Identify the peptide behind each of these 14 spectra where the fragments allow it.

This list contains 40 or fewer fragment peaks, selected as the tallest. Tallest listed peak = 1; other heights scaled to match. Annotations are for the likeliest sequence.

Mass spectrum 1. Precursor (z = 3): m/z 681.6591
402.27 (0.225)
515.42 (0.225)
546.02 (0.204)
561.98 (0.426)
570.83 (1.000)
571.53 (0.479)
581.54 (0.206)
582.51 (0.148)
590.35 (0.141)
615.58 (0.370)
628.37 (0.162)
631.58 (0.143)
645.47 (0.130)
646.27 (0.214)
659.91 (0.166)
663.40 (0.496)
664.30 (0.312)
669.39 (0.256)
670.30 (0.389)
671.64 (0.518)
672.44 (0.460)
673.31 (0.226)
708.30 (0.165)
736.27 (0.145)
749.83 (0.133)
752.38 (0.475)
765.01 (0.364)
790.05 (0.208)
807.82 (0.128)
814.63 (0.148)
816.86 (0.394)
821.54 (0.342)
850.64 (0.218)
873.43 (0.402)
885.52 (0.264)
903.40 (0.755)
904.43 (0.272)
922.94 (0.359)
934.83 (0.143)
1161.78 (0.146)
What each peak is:
402.27: y3
515.42: y4
570.83: y10^2+
615.58: b12^2+
628.37: y5
708.30: b14^2+
765.01: b15^2+
814.63: y7
821.54: b16^2+
885.52: b17^2+
903.40: b9
904.43: b9 iso1
934.83: b18^2+
Putative IDs:
* AHYDAGC(cam)GAPQTEGLLQVR | 90%
Modifications: carbamidomethylation on C7
Calculated mass: 2041.9640 Da
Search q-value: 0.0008

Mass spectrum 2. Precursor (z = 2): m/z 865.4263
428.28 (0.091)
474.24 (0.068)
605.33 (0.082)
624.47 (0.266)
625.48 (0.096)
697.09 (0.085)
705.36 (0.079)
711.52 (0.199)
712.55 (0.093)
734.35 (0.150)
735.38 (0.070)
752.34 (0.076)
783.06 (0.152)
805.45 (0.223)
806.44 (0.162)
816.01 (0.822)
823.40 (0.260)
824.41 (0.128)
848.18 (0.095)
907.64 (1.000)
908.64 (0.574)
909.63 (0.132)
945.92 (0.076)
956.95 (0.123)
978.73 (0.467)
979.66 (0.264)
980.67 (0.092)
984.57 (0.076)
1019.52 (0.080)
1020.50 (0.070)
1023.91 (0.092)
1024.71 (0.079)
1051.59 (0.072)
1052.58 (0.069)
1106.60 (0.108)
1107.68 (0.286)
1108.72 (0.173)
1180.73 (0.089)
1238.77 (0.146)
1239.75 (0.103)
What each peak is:
428.28: y4
474.24: b5-H2O
605.33: b6-H2O
624.47: y6
625.48: y6 iso1
711.52: y7
712.55: y7 iso1
734.35: b7-H2O
752.34: b7
805.45: b8-H2O
823.40: b8
824.41: b8 iso1
907.64: y9
908.64: y9 iso1
978.73: y10
979.66: y10 iso1
1019.52: b10
1106.60: b11
1107.68: y11
1108.72: y11 iso1
1238.77: y12
1239.75: y12 iso1
Putative IDs:
* EGASFMEAPVSPVGPVR | 90%
Modifications: none
Calculated mass: 1728.8505 Da
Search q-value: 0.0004

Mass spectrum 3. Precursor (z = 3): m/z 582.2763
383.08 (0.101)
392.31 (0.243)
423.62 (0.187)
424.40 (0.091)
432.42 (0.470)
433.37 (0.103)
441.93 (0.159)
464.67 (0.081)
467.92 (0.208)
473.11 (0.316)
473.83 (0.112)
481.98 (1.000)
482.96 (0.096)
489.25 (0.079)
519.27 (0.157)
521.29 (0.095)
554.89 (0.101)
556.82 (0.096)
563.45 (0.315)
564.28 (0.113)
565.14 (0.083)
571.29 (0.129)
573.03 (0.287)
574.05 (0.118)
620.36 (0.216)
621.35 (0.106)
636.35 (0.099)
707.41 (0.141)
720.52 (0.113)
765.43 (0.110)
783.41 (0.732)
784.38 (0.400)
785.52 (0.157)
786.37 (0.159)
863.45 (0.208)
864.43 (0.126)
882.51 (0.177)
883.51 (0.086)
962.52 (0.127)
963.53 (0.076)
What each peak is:
392.31: y6^2+
432.42: b7^2+
441.93: y7^2+
481.98: b8^2+
519.27: y4
563.45: b9^2+
620.36: y5
621.35: y5 iso1
720.52: b12^2+
765.43: y6-H2O
783.41: y6
784.38: y6 iso1
863.45: b7
864.43: b7 iso1
882.51: y7
883.51: y7 iso1
962.52: b8
Putative IDs:
* FREC(cam)GNVVYTNVMR | 99%
Modifications: carbamidomethylation on C4
Calculated mass: 1743.8185 Da
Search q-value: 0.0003

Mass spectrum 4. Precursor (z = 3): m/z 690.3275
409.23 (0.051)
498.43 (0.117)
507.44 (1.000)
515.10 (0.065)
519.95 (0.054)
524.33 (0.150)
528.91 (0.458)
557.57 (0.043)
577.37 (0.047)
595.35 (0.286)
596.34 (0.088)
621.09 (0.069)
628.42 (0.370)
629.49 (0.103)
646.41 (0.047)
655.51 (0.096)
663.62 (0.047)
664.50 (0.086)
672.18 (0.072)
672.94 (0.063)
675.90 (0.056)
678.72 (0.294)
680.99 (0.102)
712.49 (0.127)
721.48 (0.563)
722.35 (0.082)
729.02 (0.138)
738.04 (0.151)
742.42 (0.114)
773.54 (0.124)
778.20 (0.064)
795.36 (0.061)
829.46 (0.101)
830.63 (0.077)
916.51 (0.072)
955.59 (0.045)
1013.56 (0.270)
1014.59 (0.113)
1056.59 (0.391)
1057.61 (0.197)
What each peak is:
409.23: y3
498.43: y9-H2O^2+ or b5-NH3
507.44: y9^2+
519.95: b10-H2O^2+
524.33: y4
528.91: b10^2+
595.35: y5
596.34: y5 iso1
621.09: b12^2+
628.42: b6
629.49: b6 iso1
655.51: b13-H2O^2+
664.50: b13^2+
712.49: y13-H2O^2+
721.48: y13^2+
729.02: b14-H2O^2+
738.04: b14^2+
742.42: y6
773.54: b15^2+
778.20: y14^2+
829.46: y7
916.51: y8
955.59: b9
1013.56: y9
1014.59: y9 iso1
1056.59: b10
1057.61: b10 iso1
Putative IDs:
* KVASEIPDDTPSSFADFSR | 99%
Modifications: none
Calculated mass: 2067.9749 Da
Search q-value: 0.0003

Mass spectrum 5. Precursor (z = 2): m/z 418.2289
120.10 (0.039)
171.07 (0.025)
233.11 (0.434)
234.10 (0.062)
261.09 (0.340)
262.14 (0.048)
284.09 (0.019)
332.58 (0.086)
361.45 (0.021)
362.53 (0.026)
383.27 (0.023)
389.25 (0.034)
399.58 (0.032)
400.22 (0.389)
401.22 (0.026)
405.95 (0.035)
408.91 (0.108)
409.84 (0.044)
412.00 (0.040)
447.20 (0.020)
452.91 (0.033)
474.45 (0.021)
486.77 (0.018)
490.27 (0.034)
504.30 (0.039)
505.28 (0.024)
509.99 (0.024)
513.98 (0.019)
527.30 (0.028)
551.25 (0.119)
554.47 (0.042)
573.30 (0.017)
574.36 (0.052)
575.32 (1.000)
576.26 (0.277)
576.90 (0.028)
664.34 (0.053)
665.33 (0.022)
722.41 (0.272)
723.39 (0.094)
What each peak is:
120.10: F immonium
233.11: a2
261.09: b2
389.25: y3
408.91: p-H2O^2+
447.20: b4
504.30: y4
575.32: y5
576.26: y5 iso1
722.41: y6
723.39: y6 iso1
Putative IDs:
* IFADLEK | 90%
Modifications: none
Calculated mass: 834.4487 Da
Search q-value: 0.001

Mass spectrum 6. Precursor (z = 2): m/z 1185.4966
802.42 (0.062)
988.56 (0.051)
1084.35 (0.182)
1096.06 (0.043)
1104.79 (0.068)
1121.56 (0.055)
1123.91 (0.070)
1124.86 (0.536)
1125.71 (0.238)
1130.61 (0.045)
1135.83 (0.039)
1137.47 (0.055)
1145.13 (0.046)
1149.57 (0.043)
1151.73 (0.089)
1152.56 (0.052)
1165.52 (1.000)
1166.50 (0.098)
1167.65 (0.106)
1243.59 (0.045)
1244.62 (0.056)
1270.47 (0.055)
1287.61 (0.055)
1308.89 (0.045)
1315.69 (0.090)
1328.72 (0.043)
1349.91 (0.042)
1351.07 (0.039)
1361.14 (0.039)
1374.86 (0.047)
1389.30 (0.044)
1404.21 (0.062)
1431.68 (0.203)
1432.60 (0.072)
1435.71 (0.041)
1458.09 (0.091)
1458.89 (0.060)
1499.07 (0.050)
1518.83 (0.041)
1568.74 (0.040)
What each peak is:
802.42: y8
988.56: y10
1287.61: y15
1431.68: y17
1432.60: y17 iso1
1435.71: b20-H2O
1518.83: y18
1568.74: b21
Putative IDs:
* GSSGTSGSSGSSGSGGGGAADTAEAASPR | 60%

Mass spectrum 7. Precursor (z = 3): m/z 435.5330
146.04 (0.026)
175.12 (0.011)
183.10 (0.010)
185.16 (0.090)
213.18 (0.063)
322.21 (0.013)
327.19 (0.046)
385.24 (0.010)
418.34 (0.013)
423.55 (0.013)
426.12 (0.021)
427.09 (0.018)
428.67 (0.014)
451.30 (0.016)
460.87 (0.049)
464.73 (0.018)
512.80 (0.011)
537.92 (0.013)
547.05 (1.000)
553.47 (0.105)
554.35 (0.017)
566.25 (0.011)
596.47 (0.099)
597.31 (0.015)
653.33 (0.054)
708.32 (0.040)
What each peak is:
185.16: a2
213.18: b2
426.12: b8-H2O^2+
460.87: y7^2+
547.05: y9^2+
596.47: y10^2+
Putative IDs:
* LVGDAHFEEC(cam)K | 90%
Modifications: carbamidomethylation on C10
Calculated mass: 1303.5867 Da
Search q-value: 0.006

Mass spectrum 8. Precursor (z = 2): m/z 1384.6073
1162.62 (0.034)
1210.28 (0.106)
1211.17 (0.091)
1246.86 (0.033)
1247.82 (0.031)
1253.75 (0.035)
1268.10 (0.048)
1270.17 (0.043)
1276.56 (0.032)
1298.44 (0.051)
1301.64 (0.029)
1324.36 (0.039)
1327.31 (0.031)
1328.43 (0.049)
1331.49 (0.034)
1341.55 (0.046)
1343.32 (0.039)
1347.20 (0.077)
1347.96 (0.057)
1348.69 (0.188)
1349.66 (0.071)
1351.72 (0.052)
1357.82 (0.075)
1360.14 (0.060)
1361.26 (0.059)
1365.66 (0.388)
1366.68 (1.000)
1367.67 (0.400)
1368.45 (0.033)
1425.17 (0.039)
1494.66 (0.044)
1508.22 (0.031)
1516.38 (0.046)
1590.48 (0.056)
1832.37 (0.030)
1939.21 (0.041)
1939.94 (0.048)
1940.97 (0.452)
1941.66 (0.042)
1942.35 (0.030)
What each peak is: no ion series assigned
Putative IDs: unassigned

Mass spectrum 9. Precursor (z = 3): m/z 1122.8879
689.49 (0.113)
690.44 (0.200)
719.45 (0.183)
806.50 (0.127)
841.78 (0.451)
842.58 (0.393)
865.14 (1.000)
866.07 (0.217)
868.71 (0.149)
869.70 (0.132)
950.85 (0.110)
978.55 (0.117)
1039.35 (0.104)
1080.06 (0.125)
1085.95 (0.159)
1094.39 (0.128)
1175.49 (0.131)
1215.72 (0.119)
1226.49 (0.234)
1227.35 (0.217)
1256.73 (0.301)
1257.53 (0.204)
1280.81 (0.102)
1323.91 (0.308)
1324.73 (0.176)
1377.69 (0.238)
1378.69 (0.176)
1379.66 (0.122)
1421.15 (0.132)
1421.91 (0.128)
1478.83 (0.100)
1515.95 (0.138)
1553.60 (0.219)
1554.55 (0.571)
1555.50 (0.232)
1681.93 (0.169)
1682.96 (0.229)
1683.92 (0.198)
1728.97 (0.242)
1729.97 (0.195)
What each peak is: no ion series assigned
Putative IDs: unassigned

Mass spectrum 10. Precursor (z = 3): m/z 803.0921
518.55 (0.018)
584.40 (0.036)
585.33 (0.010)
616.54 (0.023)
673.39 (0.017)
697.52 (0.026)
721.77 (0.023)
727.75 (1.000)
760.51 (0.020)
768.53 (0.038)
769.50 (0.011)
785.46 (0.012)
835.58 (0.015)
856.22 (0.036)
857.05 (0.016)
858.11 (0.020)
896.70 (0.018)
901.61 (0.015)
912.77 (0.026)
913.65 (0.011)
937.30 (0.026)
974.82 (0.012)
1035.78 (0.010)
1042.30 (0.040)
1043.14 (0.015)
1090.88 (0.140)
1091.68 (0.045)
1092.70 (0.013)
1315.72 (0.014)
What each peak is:
727.75: y21^3+
937.30: y18^2+
1042.30: y20^2+
1090.88: y21^2+
Putative IDs:
* AGVPPLASTIDASHAALGSFLQQR | 80%

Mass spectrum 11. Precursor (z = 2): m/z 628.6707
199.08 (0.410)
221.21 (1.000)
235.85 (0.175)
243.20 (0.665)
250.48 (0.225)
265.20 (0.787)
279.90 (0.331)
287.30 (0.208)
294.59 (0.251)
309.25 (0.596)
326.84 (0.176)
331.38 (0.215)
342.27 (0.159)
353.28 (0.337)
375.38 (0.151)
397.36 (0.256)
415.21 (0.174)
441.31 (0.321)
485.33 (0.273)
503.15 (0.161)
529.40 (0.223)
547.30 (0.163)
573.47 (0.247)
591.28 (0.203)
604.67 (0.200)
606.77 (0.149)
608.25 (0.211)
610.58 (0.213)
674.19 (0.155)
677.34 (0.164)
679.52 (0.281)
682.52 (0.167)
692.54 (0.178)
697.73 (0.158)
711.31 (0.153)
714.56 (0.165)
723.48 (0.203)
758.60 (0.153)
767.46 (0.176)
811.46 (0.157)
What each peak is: no ion series assigned
Putative IDs: no peptide assigned

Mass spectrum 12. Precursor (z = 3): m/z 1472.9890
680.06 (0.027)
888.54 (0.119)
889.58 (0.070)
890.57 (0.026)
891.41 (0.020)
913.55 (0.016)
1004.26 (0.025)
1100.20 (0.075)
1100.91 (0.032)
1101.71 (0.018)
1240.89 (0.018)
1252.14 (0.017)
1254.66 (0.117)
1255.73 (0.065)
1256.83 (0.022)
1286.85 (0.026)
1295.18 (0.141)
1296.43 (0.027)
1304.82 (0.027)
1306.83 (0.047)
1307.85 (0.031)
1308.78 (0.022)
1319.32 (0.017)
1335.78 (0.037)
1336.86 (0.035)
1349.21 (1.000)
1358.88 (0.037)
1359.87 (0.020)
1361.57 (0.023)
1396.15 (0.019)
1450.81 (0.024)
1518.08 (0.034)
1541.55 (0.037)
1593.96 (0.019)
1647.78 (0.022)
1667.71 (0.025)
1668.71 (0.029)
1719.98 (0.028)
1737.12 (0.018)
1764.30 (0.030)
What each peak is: no ion series assigned
Putative IDs: unassigned

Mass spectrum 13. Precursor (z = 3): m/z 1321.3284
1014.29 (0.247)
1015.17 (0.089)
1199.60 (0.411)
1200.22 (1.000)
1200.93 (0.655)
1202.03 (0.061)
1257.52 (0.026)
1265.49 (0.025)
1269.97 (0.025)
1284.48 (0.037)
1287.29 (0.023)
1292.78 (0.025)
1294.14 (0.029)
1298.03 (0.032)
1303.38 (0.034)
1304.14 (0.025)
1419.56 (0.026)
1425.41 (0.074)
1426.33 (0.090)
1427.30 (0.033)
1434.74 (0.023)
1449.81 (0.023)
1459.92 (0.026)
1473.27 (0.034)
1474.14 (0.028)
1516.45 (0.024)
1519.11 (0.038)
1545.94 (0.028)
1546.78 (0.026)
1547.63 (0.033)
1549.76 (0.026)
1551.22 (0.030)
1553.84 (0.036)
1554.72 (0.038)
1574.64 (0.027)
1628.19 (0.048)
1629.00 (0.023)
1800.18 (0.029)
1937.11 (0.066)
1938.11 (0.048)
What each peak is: no ion series assigned
Putative IDs: not identified

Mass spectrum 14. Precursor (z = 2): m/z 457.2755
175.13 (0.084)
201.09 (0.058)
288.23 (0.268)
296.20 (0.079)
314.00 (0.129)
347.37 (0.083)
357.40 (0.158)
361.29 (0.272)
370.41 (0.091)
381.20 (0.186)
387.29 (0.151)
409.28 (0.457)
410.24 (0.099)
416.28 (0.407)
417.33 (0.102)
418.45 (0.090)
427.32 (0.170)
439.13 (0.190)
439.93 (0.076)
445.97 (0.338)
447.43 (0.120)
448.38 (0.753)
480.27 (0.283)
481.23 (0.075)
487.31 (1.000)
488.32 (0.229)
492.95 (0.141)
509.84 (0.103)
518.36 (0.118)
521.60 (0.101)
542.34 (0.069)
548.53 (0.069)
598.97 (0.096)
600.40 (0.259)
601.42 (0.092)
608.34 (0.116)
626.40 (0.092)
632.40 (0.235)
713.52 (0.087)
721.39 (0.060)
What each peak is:
175.13: y1
201.09: b2
288.23: y2
296.20: b3-H2O
357.40: y6^2+
409.28: b4-H2O
410.24: b4-H2O iso1
416.28: y3
417.33: y3 iso1
427.32: b4
448.38: p-H2O^2+
480.27: b5-H2O
481.23: b5-H2O iso1
487.31: y4
488.32: y4 iso1
600.40: y5
601.42: y5 iso1
608.34: b6-H2O
626.40: b6
713.52: y6
721.39: b7-H2O
Putative IDs:
* EALLAQLR | 90%
Modifications: none
Calculated mass: 912.5393 Da
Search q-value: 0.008

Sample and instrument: The sample material stems from Chlamydomonas reinhardtii. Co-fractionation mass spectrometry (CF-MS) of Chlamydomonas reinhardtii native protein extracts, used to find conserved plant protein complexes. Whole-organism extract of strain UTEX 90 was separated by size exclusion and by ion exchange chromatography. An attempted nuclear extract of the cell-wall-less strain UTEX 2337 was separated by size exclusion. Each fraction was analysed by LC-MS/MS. Recorded for this sample: run type: fraction series; strain: UTEX 2337 (cell wall-less); material: whole cells; extract: nuclear extract (CelLytic PN kit); method: size exclusion fractionation (BioSep-SEC-s4000), Orbitrap Fusion; fraction: 34. The proteins underwent trypsin digestion. MS2 resolution: low (0.5 m/z tolerance).